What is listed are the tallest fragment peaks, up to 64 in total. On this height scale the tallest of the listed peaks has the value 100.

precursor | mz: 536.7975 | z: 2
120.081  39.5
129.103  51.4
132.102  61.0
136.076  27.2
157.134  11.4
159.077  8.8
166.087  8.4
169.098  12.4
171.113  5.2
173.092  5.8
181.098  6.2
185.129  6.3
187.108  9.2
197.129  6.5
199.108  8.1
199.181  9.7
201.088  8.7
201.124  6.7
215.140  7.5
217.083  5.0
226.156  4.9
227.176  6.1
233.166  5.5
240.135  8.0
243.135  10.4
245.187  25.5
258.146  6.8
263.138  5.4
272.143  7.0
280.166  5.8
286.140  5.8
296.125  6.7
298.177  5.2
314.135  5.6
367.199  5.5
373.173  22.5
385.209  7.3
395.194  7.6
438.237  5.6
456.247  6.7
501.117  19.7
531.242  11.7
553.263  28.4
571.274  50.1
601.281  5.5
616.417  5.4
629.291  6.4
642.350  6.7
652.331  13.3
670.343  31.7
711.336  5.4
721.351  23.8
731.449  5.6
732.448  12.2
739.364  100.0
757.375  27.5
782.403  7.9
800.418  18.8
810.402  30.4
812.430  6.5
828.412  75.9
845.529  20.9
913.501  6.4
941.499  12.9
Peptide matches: {"KEDPTVSALL": 0.99}
Explained intensity: 65% | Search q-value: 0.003 | From protein: Glutathione S-transferase omega-1 (GSTO1, P78417) | Location: 207-216 | Precursor neutral mass: 1071.580 Da
Explained peaks: 132.10 is y1, 245.19 is y2, 258.15 is b2, 373.17 is b3, 571.27 is b5, 286.14 is b5++, 670.34 is b6, 757.38 is b7, 828.41 is b8, 941.50 is b9, 227.18 is y2-H2O, 240.14 is b2-H2O, 553.26 is b5-H2O, 652.33 is b6-H2O, 739.36 is b7-H2O, 810.40 is b8-H2O, 642.35 is a6, 800.42 is a8, 913.50 is a9, 157.13 is AL-CO internal, 159.08 is SA internal, 169.10 is VS-H2O internal, 171.11 is PT-CO internal, 181.10 is PT-H2O internal, 185.13 is AL internal, 187.11 is VS internal, 199.11 is PT internal, 201.12 is TV internal, 280.17 is PTV-H2O internal, 296.13 is DPT-H2O internal, 298.18 is PTV internal, 314.14 is DPT internal, 385.21 is PTVS internal, 456.25 is PTVSA internal

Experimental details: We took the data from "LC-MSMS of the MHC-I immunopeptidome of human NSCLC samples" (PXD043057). This sample is of Homo sapiens origin. The sample: material: lung tumor tissue; clinical group: non-small cell lung carcinoma; extract: MHC class I immunoprecipitation (W6/32), eluted peptides. Digestion protocol: none (no protease). Instrument | orbitrap.